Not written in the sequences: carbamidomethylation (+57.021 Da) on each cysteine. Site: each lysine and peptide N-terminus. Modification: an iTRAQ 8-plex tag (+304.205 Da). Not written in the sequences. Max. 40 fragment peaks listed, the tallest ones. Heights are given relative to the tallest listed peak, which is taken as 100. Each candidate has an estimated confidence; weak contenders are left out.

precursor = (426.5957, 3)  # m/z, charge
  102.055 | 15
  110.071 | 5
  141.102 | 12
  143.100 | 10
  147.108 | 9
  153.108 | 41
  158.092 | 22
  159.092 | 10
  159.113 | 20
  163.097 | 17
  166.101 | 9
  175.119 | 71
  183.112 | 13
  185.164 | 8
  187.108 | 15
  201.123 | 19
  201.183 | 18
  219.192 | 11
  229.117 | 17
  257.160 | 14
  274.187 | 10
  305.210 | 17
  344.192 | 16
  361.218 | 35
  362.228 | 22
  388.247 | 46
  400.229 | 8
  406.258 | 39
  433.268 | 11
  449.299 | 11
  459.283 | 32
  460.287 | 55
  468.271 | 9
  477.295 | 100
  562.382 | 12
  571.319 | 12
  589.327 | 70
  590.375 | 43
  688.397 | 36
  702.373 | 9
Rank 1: TALVEVSVR
Estimated confidence: secure
Mods: only the fixed ones
Formula: C49[13C]7H100N15[15N]O17
Theoretical neutral mass: 1276.7658 Da
Share of listed intensity explained: 72%
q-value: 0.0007
Peaks accounted for: 102.055 (immonium E); 158.092 (y1-NH3); 159.113 (internal VS-CO); 175.119 (y1); 187.108 (internal VS); 201.123 (internal VE-CO); 229.117 (internal VE); 257.160 (y2-NH3); 274.187 (y2); 305.210 (whole tag); 344.192 (y3-NH3); 361.218 (y3); 406.258 (b1); 449.299 (a2); 459.283 (b2-H2O); 460.287 (y4); 477.295 (b2); 562.382 (a3); 571.319 (y5-H2O); 589.327 (y5); 590.375 (b3); 688.397 (y6)

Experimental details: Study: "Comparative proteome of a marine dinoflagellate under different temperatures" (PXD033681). Taxonomy: Prorocentrum donghaiense. Protease used: trypsin. Precursors were fragmented using HCD; instrument: Q Exactive.